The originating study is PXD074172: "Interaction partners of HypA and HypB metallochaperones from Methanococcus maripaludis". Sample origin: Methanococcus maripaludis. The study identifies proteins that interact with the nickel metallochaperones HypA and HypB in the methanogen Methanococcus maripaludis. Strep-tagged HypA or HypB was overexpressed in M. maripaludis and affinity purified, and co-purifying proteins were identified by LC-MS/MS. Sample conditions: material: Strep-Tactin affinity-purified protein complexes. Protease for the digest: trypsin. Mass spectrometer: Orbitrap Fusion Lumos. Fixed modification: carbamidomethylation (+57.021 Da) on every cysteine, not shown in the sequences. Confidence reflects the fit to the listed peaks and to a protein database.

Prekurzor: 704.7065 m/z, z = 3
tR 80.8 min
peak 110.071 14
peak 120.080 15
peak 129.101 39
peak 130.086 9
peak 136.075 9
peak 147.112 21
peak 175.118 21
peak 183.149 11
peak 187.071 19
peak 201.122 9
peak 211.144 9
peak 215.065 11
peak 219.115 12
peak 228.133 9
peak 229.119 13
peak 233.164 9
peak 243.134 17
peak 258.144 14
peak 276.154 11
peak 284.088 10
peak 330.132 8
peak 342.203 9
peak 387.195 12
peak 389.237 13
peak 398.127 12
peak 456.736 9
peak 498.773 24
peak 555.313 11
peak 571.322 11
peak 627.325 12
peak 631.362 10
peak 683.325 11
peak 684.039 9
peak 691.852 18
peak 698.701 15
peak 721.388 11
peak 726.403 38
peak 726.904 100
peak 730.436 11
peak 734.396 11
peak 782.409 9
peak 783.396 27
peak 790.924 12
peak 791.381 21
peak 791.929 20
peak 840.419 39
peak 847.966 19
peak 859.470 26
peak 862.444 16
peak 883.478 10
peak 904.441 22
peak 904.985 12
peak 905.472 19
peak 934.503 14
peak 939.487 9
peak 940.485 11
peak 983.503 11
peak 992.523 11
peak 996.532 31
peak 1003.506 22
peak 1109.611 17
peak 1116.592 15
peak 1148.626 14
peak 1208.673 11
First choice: KW(diox)TDEVLVLHEVLEIEK, 0.90
Modified residues: dioxidation on W2
Formula: C96H154N22O31
Calculated monoisotopic mass: 2111.1150 Da
Intensity explained: 41%
Cleavages seen: 11 of 16
Order not shown by the fragments: T3-L7, L13-E14
Assigned peaks: {"110.071": "imm. H", "129.101": "y1-H2O", "130.086": "y1-NH3", "147.112": "y1", "258.144": "y2-H2O", "276.154": "y2", "342.203": "int. EVL", "389.237": "y3", "498.773": "y8(2+)", "555.313": "y9(2+)", "627.325": "b10(2+)", "631.362": "y5", "683.325": "b11-NH3(2+)", "691.852": "b11(2+)", "698.701": "precursor-H2O(3+)", "730.436": "y6", "859.470": "y7", "862.444": "b14(2+)", "883.478": "y15(2+)", "904.441": "b7", "983.503": "b16(2+)", "992.523": "y16(2+)", "996.532": "y8", "1003.506": "b8", "1109.611": "y9", "1116.592": "b9", "1208.673": "y10"}